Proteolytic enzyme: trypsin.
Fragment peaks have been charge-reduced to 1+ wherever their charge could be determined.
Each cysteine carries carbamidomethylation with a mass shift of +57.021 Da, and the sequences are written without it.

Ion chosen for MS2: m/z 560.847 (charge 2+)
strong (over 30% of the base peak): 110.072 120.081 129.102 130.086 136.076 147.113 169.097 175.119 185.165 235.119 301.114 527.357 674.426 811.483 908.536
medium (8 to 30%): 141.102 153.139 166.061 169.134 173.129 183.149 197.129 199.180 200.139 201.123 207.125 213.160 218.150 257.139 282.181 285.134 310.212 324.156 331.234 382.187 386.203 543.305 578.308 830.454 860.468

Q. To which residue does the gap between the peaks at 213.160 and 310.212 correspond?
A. Taking the difference yields 97.052, in agreement with proline (P), residue mass 97.053.

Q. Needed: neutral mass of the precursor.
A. Take the m/z, subtract 1.00728, multiply what remains by 2, and you get 1119.679 Da.

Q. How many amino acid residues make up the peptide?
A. 10 residues.

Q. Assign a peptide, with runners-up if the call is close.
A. VLPHFPVLAK 0.99

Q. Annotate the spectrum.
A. [(235.119, "internal PH"), (811.483, "y7"), (908.536, "y8"), (110.072, "imm. H"), (185.165, "a2"), (147.113, "y1"), (129.102, "y1-H2O"), (120.081, "imm. F"), (527.357, "y5"), (674.426, "y6"), (130.086, "y1-NH3"), (218.150, "y2"), (197.129, "internal PV"), (382.187, "internal PHF"), (285.134, "internal HF"), (578.308, "internal PHFPV"), (169.134, "internal PV-CO"), (201.123, "y2-NH3"), (200.139, "y2-H2O"), (331.234, "y3"), (310.212, "b3"), (207.125, "internal PH-CO"), (213.160, "b2"), (257.139, "internal HF-CO")]

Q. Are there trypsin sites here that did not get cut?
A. Zero.

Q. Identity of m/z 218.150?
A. The identity of the m/z 218.150 peak is y2: the last 2 residues (AK), charge 1+.